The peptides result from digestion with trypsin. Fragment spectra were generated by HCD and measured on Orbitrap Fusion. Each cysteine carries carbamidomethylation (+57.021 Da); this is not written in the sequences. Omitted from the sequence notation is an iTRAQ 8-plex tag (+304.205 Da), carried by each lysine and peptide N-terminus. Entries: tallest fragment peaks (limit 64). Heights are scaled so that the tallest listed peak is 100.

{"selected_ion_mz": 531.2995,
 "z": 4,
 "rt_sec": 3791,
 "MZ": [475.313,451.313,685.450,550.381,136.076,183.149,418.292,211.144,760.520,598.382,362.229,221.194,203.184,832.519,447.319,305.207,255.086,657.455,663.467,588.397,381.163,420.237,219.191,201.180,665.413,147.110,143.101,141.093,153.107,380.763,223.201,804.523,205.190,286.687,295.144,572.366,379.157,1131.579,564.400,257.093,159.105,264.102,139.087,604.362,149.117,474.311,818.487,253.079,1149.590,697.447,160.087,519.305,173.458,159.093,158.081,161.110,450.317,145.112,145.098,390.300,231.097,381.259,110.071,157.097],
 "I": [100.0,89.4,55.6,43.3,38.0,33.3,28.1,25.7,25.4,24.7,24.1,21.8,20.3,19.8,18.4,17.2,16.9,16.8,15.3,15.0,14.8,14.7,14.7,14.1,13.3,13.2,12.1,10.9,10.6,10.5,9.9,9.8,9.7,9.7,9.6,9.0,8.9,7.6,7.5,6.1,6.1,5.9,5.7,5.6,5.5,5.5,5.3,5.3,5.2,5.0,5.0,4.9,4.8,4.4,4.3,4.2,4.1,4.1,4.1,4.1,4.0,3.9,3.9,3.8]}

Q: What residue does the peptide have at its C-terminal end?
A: Residue: lysine (K).

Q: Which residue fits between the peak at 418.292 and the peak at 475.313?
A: The match is glycine (G): gap 57.021, residue mass 57.021.

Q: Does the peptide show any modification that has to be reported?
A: No.

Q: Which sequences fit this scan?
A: LGLTEEDSIYVFK
Confidence in the match: almost certain, 99%

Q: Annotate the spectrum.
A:
m/z 475.313: b2
m/z 451.313: y1
m/z 136.076: imm Y
m/z 418.292: b1
m/z 598.382: y2
m/z 447.319: a2
m/z 305.207: cleaved tag
m/z 588.397: b3
m/z 1131.579: b8-H2O
m/z 818.487: b5
m/z 1149.590: b8
m/z 697.447: y3
m/z 390.300: a1

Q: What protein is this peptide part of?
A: Calsequestrin (CASQ1, A0A8D0QQ55), residues 121 to 133.

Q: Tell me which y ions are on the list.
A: y1, y2 and y3.

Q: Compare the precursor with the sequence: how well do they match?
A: Error -6.1 ppm vs. calculated m/z 531.3028.

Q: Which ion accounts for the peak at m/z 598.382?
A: Assignment for m/z 598.382: y2, i.e. the last 2 residues (FK), charge 1+.